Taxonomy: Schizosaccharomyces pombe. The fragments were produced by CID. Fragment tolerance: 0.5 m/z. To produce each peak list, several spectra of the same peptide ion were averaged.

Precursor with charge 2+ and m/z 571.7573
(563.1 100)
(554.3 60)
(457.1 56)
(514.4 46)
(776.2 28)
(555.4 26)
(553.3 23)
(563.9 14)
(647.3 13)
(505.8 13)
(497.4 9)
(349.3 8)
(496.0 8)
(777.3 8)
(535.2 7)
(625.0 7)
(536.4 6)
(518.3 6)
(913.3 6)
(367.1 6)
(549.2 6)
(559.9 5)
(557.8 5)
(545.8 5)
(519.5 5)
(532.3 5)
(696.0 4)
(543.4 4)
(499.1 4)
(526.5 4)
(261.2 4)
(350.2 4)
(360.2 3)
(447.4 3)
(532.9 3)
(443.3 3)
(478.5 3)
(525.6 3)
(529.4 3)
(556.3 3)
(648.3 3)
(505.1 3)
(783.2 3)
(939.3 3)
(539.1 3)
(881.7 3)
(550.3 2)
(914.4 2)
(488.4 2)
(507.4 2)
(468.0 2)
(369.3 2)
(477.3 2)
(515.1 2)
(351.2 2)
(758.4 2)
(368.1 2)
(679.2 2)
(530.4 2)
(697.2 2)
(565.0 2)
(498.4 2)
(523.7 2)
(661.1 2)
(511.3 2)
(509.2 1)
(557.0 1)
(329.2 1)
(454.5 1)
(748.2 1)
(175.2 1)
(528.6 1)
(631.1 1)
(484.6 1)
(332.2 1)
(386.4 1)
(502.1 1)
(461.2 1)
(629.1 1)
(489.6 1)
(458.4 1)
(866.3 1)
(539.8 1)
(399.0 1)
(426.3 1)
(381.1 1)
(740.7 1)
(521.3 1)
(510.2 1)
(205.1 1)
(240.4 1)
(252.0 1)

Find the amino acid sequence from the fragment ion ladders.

Precursor m/z = 571.7573, charge = 2+, neutral mass = 1141.500 Da.

Stepping through the y ions from the C-terminus, beginning from water plus a proton (19.018):
y? 261.2: +242.2 = a gap that fits E + L/I, or K/Q + N (order open)
y? 360.2: +99.0 = V
y? 518.3: +158.1 = a gap that fits A + S, or G + T (order open)
y? 647.3: +129.0 = E
y? 776.2: +128.9 = E
y? 913.3: +137.1 = H
Intact peptide (MH+) less the final y ion: 229.2 = a gap that fits D + N, or K/Q + T (order open)

b ions, from the N-terminus, starting at a proton (1.007):
b? 367.1: +366.1 = an unread stretch
b? 496.0: +128.9 = E
b? 625.0: +129.0 = E
b? 696.0: +71.0 = A
b? 783.2: +87.2 = S
b? 939.3: +156.1 = a gap that fits R, or G + V (order open)
From the final b ion to the full peptide (MH+, water subtracted): 185.2 = a gap that fits A + N, or G + K/Q (order open)

Between the cleavages of b 939.3 and y 261.2, by the precursor mass: 57.0 = G

What the steps support is [229.2 Da]HEEASVG[185.2 Da]; they leave the rest open.

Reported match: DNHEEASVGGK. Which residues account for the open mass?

229.2 = DN (calculated 229.070)
185.2 = GK (calculated 185.116)
Whole peptide: calculated 1141.500 Da, measured 1141.500.

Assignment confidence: near certain
Annotated peaks: 261.2 = y3; 360.2 = y4; 518.3 = y6; 647.3 = y7; 776.2 = y8; 913.3 = y9; 457.1 = y9++; 514.4 = y10++; 367.1 = b3; 496.0 = b4; 625.0 = b5; 696.0 = b6; 783.2 = b7; 939.3 = b9; 468.0 = a4; 563.1 = prec-H2O++; 368.1 = b3 iso1; 648.3 = y7 iso1; 777.3 = y8 iso1; 914.4 = y9 iso1